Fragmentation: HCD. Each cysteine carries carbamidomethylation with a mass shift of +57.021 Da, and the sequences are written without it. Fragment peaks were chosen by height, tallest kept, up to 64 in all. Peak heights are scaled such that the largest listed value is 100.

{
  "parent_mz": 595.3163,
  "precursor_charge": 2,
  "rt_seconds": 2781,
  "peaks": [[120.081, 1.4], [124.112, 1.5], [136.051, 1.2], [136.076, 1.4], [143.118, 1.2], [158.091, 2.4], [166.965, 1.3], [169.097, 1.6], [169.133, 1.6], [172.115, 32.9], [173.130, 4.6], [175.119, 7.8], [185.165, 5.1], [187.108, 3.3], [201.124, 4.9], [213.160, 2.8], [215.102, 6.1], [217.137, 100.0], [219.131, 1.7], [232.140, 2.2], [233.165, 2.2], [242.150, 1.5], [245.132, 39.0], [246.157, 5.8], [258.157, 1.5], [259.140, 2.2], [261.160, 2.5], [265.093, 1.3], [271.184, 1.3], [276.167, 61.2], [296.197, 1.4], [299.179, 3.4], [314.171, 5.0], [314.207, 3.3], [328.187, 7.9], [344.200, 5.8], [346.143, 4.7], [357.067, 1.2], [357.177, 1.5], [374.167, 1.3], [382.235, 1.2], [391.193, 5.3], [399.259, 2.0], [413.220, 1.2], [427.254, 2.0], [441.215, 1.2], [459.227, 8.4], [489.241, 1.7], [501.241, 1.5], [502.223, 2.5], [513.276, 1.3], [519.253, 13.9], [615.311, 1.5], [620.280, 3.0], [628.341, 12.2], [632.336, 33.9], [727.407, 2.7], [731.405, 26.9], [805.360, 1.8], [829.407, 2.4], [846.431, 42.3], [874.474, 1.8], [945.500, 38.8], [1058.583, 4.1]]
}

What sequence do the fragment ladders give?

Precursor record: m/z 595.3163 | charge 2+ | neutral mass 1188.618 Da.

y series, read from the C-terminus, beginning at water plus a proton (19.018):
y1 175.119: +156.101 = R
y2 276.167: +101.048 = T
y3 391.193: +115.026 = D
y4 519.253: +128.060 = Q
y5 632.336: +113.083 = L/I
y6 731.405: +99.069 = V
y7 846.431: +115.026 = D
y8 945.500: +99.069 = V
y9 1058.583: +113.083 = L/I
How far from the last y ion to MH+? 131.04 = M

Stepping through the b ions from the N-terminus, beginning from a proton (1.007):
b2 245.132: +244.125 = maybe F + P, or L/I + M; order not shown
b3 344.200: +99.068 = V
b4 459.227: +115.027 = D

We match the spectrum to MLVDVLQDTR, calculated mass 1188.617 Da. The steps do not tell L from I, so the letters chosen there are not shown by the ladders.

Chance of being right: 99%
Peak assignments: y1-17 (158.091), y1 (175.119), LV-28 internal (185.165), VD-28 internal (187.108), LV internal (213.160), VD internal (215.102), a2 (217.137), LQ internal (242.150), b2 (245.132), y2-18 (258.157), y2-17 (259.140), y2 (276.167), VDV internal (314.171), LVD internal (328.187), b3 (344.200), LQD internal (357.177), y3-17 (374.167), y3 (391.193), LVDV internal (427.254), b4-18 (441.215), b4 (459.227), y4-18 (501.241), y4-17 (502.223), y4 (519.253), y5-17 (615.311), y5 (632.336), y6 (731.405), y7-17 (829.407), y7 (846.431), y8 (945.500), y9 (1058.583)